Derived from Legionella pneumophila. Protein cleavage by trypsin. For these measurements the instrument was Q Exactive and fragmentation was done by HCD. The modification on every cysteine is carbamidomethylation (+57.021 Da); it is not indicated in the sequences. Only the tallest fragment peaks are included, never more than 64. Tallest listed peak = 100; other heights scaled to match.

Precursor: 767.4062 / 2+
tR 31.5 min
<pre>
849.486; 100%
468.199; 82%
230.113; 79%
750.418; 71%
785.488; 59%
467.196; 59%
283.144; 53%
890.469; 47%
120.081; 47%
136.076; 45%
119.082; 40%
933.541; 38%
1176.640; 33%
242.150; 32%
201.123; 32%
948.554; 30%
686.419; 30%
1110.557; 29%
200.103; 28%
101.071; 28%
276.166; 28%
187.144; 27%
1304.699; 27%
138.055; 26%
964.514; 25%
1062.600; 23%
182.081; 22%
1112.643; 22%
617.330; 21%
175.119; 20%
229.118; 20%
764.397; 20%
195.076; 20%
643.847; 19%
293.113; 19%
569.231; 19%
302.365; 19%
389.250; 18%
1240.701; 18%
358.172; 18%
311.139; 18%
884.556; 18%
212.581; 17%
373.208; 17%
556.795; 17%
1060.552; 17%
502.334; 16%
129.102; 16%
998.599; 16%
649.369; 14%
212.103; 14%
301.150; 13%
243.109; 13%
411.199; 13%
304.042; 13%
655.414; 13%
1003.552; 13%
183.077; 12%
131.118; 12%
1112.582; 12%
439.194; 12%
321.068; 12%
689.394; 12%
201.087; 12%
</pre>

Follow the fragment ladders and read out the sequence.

The neutral mass is 1532.798 Da for the 2+ precursor at m/z 767.4062.

y ions read from the C-terminal end; the starting point is water plus a proton (19.018):
y1 175.119: +156.101 = R
y2 276.166: +101.047 = T
y3 389.250: +113.084 = L/I
y4 502.334: +113.084 = L/I
y5 649.369: +147.035 = M(+15.99)
y6 750.418: +101.049 = T
y7 849.486: +99.068 = V
y8 948.554: +99.068 = V
y9 1062.600: +114.046 = N
y10 1176.640: +114.040 = N
y11 1304.699: +128.059 = Q
Going from the last y ion to the whole peptide (MH+): 229.11 = a gap that fits Q + T (order open)

b fragments, read from the N-terminus, starting with one proton (1.007):
b2 230.113: +229.106 = a gap that fits Q + T (order open)
b3 358.172: +128.059 = Q

Putting the steps together: <gap 229.106>QNNVVTM[Oxidation]LLTR. This is not a full sequence. Read L as L or I.

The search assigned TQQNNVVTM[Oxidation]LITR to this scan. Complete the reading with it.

229.106: TQ, 229.106 by calculation
Total: 1532.798 Da calculated, 1532.798 Da from the precursor.

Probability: 0.99
Ion assignments:
- 175.119: y1
- 276.166: y2
- 389.250: y3
- 502.334: y4
- 649.369: y5
- 750.418: y6
- 849.486: y7
- 948.554: y8
- 1062.600: y9
- 1176.640: y10
- 1304.699: y11
- 230.113: b2
- 358.172: b3
- 686.419: y6-CH4SO
- 785.488: y7-CH4SO
- 884.556: y8-CH4SO
- 998.599: y9-CH4SO
- 1112.643: y10-CH4SO
- 1240.701: y11-CH4SO
- 643.847: y11-H2O++
- 212.103: b2-H2O
- 569.231: b5-NH3
- 101.071: Q immonium